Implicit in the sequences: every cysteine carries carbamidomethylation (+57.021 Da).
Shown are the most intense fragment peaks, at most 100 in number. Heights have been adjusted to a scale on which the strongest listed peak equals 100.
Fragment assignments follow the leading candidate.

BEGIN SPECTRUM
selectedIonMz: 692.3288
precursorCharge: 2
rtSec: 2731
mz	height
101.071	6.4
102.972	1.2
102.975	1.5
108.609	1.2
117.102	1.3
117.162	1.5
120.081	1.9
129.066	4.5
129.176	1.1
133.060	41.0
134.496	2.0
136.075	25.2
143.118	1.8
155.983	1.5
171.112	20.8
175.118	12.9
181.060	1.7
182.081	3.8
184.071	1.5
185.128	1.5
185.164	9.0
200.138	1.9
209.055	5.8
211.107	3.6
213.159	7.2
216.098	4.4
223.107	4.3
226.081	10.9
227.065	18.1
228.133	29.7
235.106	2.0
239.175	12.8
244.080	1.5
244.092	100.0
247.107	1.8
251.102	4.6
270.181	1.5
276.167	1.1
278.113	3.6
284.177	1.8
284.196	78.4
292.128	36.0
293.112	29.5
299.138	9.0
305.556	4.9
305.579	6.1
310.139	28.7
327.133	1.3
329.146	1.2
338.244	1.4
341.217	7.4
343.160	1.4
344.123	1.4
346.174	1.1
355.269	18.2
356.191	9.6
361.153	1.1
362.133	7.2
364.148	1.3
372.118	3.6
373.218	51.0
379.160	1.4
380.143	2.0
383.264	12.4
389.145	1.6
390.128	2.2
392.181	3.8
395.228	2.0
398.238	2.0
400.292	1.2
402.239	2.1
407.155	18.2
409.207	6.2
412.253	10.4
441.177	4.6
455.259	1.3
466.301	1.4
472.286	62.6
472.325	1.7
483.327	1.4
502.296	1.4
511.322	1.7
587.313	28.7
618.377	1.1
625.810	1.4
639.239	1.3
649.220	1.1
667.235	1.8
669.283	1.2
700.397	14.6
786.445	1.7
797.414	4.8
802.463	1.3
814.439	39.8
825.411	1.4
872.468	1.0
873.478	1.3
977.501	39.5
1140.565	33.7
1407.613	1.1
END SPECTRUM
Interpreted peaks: imm. Q 101.071, imm. Y 136.075, y1 175.118, int NI-CO 200.138, a2 216.098, b2-H2O 226.081, b2-NH3 227.065, int NI 228.133, b2 244.092, y2 276.167, int YN 278.113, int QY 292.128, int YY-CO 299.138, int YY 327.133, int NID 343.160, y3-NH3 356.191, y3 373.218, a3 379.160, b3-H2O 389.145, b3-NH3 390.128, b3 407.155, int YYN 441.177, y4-NH3 455.259, y4 472.286, y5 587.313, y10-H2O++ 625.810, b5-NH3 667.235, y6 700.397, y7-NH3 797.414, y7 814.439, y8 977.501, y9 1140.565
Match: DQYYNIDVPTR, confident, 99%
Error: -2.6 ppm
Cleavages seen: 9 of 10
Source protein: Proteoglycan 4 (Prg4, Q9JM99)
Residues: 1023-1033
Organism: Mus musculus
Measured neutral mass: 1382.643 Da
Residues the ladder does not order: D1-Q2

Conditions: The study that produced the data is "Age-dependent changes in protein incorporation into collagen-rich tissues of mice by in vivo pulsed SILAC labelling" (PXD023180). Species sampled: Mus musculus. Sample conditions: treatment: pulsed SILAC heavy lysine diet. The digesting enzyme was trypsin. Which fragmentation method? HCD.